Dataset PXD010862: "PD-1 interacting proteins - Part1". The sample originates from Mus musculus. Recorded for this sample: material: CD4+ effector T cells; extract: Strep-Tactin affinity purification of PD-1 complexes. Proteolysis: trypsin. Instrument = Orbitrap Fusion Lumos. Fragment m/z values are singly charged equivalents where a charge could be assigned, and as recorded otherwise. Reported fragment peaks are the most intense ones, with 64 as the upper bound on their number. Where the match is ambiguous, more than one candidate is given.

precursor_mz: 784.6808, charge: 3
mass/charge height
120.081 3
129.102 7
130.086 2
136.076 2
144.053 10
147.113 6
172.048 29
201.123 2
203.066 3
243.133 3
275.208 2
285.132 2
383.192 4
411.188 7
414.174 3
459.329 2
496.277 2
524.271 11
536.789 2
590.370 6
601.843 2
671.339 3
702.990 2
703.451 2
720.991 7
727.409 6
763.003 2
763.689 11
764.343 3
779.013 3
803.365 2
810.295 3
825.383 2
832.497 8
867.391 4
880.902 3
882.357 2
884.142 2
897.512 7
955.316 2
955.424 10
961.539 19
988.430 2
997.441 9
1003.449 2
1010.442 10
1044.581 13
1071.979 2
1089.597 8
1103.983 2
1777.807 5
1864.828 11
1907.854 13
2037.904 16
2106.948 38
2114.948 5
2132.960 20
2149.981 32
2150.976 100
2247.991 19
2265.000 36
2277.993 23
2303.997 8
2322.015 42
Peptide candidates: {"SDLEMQYETLQEELMALKK with an iron(III) ion in place of three protons (+52.911 Da) (unlocalised)": "90%"}
Observed mass: 2351.021 Da
Interpreted peaks: {"147.113": "y1", "275.208": "y2", "459.329": "y4", "590.370": "y5", "703.451": "y6", "832.497": "y7", "961.539": "y8", "1089.597": "y9", "601.843": "y10^2", "1907.854": "y15", "2149.981": "y17", "2265.000": "y18", "203.066": "b2", "129.102": "y1-H2O", "130.086": "y1-NH3", "536.789": "y9-NH3^2", "1010.442": "y16-NH3^2", "2132.960": "y17-NH3", "2247.991": "y18-NH3", "779.013": "prec-NH3^3", "136.076": "immonium Y"}